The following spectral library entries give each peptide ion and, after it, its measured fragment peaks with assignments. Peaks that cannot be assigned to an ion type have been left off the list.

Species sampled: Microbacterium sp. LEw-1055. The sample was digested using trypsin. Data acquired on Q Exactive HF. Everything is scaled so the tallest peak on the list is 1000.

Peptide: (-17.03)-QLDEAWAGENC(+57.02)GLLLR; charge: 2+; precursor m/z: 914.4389
159.092/332 = W immonium
175.119/388 = y1
197.129/70 = a2
201.087/45 = internal EA
225.124/215 = b2
230.128/43 = internal AW-CO
244.093/43 = internal EN
245.077/935 = internal DE
258.125/78 = internal AW
288.203/83 = y2
316.114/692 = internal DEA
340.151/457 = b3
401.287/153 = y3
451.181/68 = b4-H2O
469.193/580 = b4
522.220/153 = b5-H2O
540.228/358 = b5
571.395/84 = y5
726.309/227 = b6
731.417/69 = y6
797.343/73 = b7
845.463/222 = y7
1031.531/951 = y9
1102.569/1000 = y10
1288.649/341 = y11
1359.670/50 = y12
Estimated confidence: 99%